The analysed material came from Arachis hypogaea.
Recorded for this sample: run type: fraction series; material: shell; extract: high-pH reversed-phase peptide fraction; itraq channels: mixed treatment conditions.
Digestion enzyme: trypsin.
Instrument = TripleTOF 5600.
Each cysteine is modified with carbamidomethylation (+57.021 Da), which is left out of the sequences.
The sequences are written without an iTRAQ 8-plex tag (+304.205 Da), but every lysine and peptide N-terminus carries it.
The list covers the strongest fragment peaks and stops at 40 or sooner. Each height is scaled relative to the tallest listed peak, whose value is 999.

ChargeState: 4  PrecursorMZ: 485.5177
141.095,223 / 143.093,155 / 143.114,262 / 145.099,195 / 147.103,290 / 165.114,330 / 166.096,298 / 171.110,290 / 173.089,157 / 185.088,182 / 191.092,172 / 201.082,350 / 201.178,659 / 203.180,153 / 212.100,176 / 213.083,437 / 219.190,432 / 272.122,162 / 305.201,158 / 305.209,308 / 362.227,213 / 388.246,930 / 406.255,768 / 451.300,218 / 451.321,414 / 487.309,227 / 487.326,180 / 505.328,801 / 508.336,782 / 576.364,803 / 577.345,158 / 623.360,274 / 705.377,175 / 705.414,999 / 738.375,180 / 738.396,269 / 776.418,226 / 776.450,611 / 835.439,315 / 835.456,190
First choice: TVAEAVASAPDN[+0.9840]GK 0.99
Mods: deamidation on N12 | Formula: C69[13C]14H139N21[15N]2O29 | Calculated mass: 1938.0519 Da | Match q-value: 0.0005 | Protein: Pectinesterase (Ahy_A05g025042, A0A445D7V0) | Location: 253-266 | Protein's organism: Arachis hypogaea | Residues whose order the peaks leave open: V6-A9
Explained peaks:
- internal-AEA, 272.12
- cleaved tag, 305.21
- b1, 406.26
- y1, 451.32
- b2-H2O, 487.33
- b2, 505.33
- y2, 508.34
- b3, 576.36
- y3, 623.36
- b4, 705.41
- y4, 738.40
- b5, 776.45
- y5, 835.44